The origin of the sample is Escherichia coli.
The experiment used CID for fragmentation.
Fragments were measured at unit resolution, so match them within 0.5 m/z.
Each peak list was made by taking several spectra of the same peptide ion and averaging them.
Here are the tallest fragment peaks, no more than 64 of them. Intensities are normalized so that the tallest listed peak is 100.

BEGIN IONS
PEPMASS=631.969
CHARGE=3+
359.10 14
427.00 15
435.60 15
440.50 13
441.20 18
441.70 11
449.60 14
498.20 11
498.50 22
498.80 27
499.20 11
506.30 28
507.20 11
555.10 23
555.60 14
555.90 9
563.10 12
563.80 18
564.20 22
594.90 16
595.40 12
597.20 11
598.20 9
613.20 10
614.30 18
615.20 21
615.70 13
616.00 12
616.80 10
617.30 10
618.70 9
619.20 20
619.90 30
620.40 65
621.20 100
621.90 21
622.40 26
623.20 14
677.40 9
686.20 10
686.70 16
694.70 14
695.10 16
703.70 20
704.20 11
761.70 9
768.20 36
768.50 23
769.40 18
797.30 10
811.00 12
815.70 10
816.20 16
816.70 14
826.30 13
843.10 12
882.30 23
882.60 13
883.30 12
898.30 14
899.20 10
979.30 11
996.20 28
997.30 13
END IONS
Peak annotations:
359.10,y3 +LAR
506.30,y4 +F
621.20,y5 +D
882.30,y7 +NF
498.80,y8++ +N
898.30,b8
449.60,b8++
563.80,b10++ +NN
694.70,b12++ +FD
768.20,y6 or b13++
507.20,y4 isotope
899.20,b8 isotope
Assignment: MDHSLNSLNNFDFLAR
How sure: fairly high, 90%
Mods: none | Bonds covered: 6 of 15 | Protein: Surface composition regulator (glgS, P26649) | Residues: 1-16 | Taxon: Escherichia coli | Order not fixed by the main ion series: M1-L8, L14-R16